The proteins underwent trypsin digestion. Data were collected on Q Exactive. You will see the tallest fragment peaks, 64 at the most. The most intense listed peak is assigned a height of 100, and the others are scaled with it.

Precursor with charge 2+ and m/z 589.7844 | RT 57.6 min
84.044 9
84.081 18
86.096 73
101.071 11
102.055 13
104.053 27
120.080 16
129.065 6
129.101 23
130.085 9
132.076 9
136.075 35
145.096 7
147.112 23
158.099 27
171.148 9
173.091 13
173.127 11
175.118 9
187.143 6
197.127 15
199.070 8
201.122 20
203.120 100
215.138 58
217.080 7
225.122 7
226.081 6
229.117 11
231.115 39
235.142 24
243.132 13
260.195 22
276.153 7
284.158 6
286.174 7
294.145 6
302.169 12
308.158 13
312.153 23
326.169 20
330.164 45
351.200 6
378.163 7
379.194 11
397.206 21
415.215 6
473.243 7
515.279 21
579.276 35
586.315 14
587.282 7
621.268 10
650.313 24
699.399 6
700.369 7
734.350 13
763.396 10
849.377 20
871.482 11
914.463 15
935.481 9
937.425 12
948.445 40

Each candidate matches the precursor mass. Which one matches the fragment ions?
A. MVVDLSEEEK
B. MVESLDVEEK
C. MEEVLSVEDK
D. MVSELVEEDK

Option A. Matched b and y fragment ions: 7 for A, 4 for B, 1 for C and 3 for D.

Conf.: secure, 99%
Ion assignments: [(84.044, "imm E-H2O"), (84.081, "imm K-NH3"), (86.096, "imm L/I"), (102.055, "imm E"), (104.053, "imm M"), (129.101, "y1-H2O+"), (130.085, "y1-NH3+"), (147.112, "y1+"), (203.120, "a2+"), (231.115, "b2+"), (276.153, "y2+"), (312.153, "int(LSE-H2O)"), (330.164, "int(LSE)"), (415.215, "int(VDLS)"), (621.268, "y5+"), (734.350, "y6+"), (849.377, "y7+"), (948.445, "y8+")]